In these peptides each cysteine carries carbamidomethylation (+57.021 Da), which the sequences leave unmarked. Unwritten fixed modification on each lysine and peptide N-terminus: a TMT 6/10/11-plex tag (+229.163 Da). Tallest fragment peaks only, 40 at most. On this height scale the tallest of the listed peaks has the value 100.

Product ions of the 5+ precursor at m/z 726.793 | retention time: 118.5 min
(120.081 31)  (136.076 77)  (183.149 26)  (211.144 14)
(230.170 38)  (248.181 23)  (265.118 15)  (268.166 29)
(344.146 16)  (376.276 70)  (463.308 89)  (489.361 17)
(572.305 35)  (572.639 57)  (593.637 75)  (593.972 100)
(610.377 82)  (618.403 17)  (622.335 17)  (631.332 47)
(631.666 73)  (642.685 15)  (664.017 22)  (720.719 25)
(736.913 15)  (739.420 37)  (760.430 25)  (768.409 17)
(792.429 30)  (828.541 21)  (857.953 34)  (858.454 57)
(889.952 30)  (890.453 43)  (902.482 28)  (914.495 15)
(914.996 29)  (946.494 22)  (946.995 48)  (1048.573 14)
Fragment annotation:
593.972  b(14)+++ iso1
463.308  y(2)
610.377  y(3)
136.076  immonium Y
593.637  b(14)+++
631.666  b(15)+++ iso1
376.276  y(1)
946.995  b(15)++ iso1
631.332  b(15)+++
890.453  b(14)++ iso1
230.170  intact tag
739.420  y(4)
120.081  immonium F
889.952  b(14)++
268.166  internal-PLG
902.482  y(5)
183.149  internal-LP-CO
946.494  b(15)++
768.409  b(12)++
344.146  internal-LDD
211.144  internal-LP
Likeliest peptide: M[Oxidation]HAAYIRPGGVHQDLPLGLLDDIYEFSK
Reliability: fairly high
Mods: oxidation on M1 | Elemental formula: C160[13C]8H259N39[15N]2O46S | Intensity explained: 67% | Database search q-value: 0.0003 | From protein: NADH dehydrogenase [ubiquinone] iron-sulfur protein 2, mitochondrial (Ndufs2, Q91WD5) | Location: 222-249 | Order not shown by the fragments: M1-H12, Q13-D14, P16-I23

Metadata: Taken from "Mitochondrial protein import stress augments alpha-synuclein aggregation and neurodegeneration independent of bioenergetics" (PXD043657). Sample origin: Mus musculus. Conditions of this sample: material: spinal cord, Triton X-100 insoluble fraction; extract: 0.5% Triton X-100 insoluble fraction. The digest was prepared with trypsin. Instrument: Orbitrap Fusion Lumos.